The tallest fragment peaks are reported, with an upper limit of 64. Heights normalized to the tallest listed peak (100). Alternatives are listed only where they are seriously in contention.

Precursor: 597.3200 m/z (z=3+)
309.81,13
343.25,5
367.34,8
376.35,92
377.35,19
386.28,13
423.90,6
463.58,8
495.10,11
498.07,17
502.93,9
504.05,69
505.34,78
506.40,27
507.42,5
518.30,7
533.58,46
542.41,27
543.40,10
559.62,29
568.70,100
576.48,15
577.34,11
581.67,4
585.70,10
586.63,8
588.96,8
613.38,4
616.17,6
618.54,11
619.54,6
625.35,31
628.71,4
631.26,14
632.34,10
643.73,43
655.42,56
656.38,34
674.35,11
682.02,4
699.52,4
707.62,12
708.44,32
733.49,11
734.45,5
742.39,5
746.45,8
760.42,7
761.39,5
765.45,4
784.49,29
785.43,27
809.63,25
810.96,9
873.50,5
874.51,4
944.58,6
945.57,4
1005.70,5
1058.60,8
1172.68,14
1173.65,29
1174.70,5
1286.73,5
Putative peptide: AVEELLEC(cam)LDLEK(tmt)
Match confidence: 0.99
Modified residues: carbamidomethylation on C8 and a TMT 6/10/11-plex tag on K13 | Formula: C75[13C]4H133N16[15N]O27S | Theoretical neutral mass: 1788.9382 Da | Precursor error: -0.0 ppm | Bonds covered: 8 of 12 | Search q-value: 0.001 | From protein: Unconventional myosin-XVIIIa (MYO18A, Q92614) | Location: 1148-1160 | Observed mass: 1788.938 Da
Fragment matches: 309.81 -> y3^2+; 367.34 -> y4^2+; 376.35 -> y1; 377.35 -> y1 isotope; 423.90 -> y5^2+; 504.05 -> y6^2+; 505.34 -> y2; 506.40 -> y2 isotope; 542.41 -> b5; 543.40 -> b5 isotope; 568.70 -> y7^2+; 618.54 -> y3; 619.54 -> y3 isotope; 643.73 -> b11^2+; 655.42 -> b6; 733.49 -> y4; 734.45 -> y4 isotope; 784.49 -> b7; 944.58 -> b8; 945.57 -> b8 isotope; 1172.68 -> b10

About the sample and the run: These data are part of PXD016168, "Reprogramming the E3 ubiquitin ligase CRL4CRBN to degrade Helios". Organism: Homo sapiens. Sample conditions: run type: fraction series; strain: Jurkat; material: cells; health: T-cell acute lymphoblastic leukemia cell line; time: 4 hours; tmt channels: vehicle (DMSO) x3, ALV1 1 µM, ALV2 1 µM; fraction: 17. enzyme=trypsin. Fragmentation: CID; instrument: Orbitrap Fusion Lumos. Expect fragment mass errors of up to 0.5 m/z.